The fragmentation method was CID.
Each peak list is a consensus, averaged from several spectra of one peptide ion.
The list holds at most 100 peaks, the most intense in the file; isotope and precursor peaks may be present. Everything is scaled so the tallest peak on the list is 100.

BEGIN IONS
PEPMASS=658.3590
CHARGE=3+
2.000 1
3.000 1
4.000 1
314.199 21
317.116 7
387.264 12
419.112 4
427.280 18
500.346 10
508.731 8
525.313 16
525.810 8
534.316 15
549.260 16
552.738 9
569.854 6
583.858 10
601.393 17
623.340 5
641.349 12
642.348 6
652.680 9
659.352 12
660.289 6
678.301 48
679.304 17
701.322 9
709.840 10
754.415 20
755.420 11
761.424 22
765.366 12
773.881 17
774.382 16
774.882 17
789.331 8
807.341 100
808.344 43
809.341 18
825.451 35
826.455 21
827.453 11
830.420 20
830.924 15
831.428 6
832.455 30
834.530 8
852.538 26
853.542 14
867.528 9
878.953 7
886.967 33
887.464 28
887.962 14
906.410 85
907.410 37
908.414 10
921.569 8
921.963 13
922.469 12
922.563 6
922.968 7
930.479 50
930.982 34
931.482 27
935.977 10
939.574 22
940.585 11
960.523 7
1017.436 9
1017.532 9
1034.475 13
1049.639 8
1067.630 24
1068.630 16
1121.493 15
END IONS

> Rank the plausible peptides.
LSLIKPSLSQVEEC[Carbamidomethyl]LEK (confidence 99%)

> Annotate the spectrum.
807.341 is y6, 906.410 is y7, 930.479 is y16++, 678.301 is y5, 808.344 is y6 isotope, 907.410 is y7 isotope, 930.982 is y16++ isotope, 886.967 is y15++, 887.464 is y15++ isotope, 931.482 is y16++ 2nd isotope, 852.538 is b8, 1067.630 is b10, 939.574 is b9, 314.199 is b3, 830.420 is y14++, 809.341 is y6 2nd isotope, 427.280 is b4, 679.304 is y5 isotope, 774.882 is y13++ 2nd isotope, 773.881 is y13++, 774.382 is y13++ isotope, 549.260 is y4, 1068.630 is b10 isotope, 525.313 is b10-H2O++, 1121.493 is y9, 830.924 is y14++ isotope, 534.316 is b10++, 853.542 is b8 isotope, 887.962 is y15++ 2nd isotope, 1034.475 is y8, 921.963 is y16-NH3++, 765.366 is y13-NH3++, 922.469 is y16-NH3++ isotope, 940.585 is b9 isotope, 908.414 is y7 2nd isotope, 709.840 is y12++, 583.858 is b11++, 1017.436 is y8-NH3, 652.680 is p-NH3+++, 552.738 is y9-NH3++, 701.322 is y12-NH3++, 921.569 is b9-H2O, 525.810 is b10-H2O++ isotope, 508.731 is y8-H2O++, 834.530 is b8-H2O, 789.331 is y6-H2O, 922.968 is y16-NH3++ 2nd isotope, 660.289 is y5-H2O, 922.563 is b9-H2O isotope, 831.428 is y14++ 2nd isotope, 419.112 is internal-EEC[Carbamidomethyl]